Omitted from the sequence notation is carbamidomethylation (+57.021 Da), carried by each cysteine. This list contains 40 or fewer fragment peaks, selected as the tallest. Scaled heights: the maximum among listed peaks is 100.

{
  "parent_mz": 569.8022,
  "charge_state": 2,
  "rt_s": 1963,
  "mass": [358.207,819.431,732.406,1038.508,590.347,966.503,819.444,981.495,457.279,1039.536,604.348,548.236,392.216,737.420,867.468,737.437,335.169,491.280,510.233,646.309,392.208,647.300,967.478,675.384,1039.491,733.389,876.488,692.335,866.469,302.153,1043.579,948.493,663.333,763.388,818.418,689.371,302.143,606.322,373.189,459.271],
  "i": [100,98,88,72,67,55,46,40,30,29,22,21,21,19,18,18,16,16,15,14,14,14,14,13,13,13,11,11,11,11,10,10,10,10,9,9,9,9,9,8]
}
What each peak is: 358.207 [y3 +PNK], 457.279 [y4 +V], 604.348 [y5 +F], 675.384 [y6 +A], 732.406 [y7 +G], 819.431 [y8 +S], 966.503 [y9 +F], 948.493 [y9-H2O], 302.153 [b3-H2O], 763.388 [b8-H2O]
Ranked matches:
  ATFSGAFVPNK, probability 0.99
Modifications: none; Chemical formula: C53H79N13O15; Calculated monoisotopic mass: 1137.5819 Da; Mass error: +7.0 ppm; Intensity explained: 43%; Observed mass: 1137.590 Da
Likely interfering peptide: VGDEFVVSSAK (2+, m/z 569.30): 392.216 [y4], 491.280 [y5], 548.236 [b5], 737.420 [y7], 866.469 [y8], 981.495 [y9], 1038.508 [y10]

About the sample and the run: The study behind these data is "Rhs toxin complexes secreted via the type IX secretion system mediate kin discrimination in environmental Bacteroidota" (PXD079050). In terms of species, the sample is from Chryseobacterium nematophagum. Sample details: material: culture supernatant (secreted proteins); genotype: wild type; time: overnight culture; extract: TCA precipitation. The enzyme used for digestion was trypsin. Spectra from timsTOF HT.